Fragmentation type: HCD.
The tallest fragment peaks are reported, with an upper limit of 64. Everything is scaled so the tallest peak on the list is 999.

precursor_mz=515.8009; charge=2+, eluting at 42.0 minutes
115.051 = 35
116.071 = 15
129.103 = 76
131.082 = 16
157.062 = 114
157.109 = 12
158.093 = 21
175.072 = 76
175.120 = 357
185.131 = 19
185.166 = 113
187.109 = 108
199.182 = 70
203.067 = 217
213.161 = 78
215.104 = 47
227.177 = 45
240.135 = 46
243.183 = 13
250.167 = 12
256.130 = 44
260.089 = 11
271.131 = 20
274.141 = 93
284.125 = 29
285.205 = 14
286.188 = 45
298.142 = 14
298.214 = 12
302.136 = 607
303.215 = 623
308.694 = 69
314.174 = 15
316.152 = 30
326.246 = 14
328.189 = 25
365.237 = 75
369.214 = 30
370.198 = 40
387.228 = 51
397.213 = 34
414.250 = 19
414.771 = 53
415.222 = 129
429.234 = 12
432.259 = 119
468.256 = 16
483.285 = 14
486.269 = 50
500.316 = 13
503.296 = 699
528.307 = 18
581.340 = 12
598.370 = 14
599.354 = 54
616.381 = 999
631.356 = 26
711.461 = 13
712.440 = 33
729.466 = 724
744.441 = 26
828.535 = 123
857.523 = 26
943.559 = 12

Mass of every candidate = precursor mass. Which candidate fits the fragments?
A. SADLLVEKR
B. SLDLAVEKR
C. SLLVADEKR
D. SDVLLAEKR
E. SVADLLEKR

D
Totals of matched b and y ions: 4 for A, 6 for B, 5 for C, 15 for D and 6 for E.

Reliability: 99%
Fragment matches: y(1)-H2O = 157.109 | y(1)-NH3 = 158.093 | a(2) = 175.072 | y(1) = 175.120 | int(LA) = 185.131 | int(VL-CO) = 185.166 | int(DV-CO) = 187.109 | int(LL-CO) = 199.182 | b(2) = 203.067 | int(VL) = 213.161 | int(DV) = 215.104 | int(LL) = 227.177 | a(3) = 274.141 | b(3)-H2O = 284.125 | y(2)-H2O = 285.205 | y(2)-NH3 = 286.188 | int(LLA) = 298.214 | b(3) = 302.136 | y(2) = 303.215 | y(5)(2+) = 308.694 | int(LAE) = 314.174 | int(VLL) = 326.246 | int(DVL) = 328.189 | y(6)(2+) = 365.237 | a(4) = 387.228 | b(4)-H2O = 397.213 | y(3)-H2O = 414.250 | y(7)(2+) = 414.771 | b(4) = 415.222 | y(3) = 432.259 | y(4)-NH3 = 486.269 | y(4) = 503.296 | b(5) = 528.307 | y(5)-H2O = 598.370 | y(5)-NH3 = 599.354 | y(5) = 616.381 | y(6)-H2O = 711.461 | y(6)-NH3 = 712.440 | y(6) = 729.466 | y(7) = 828.535 | y(8) = 943.559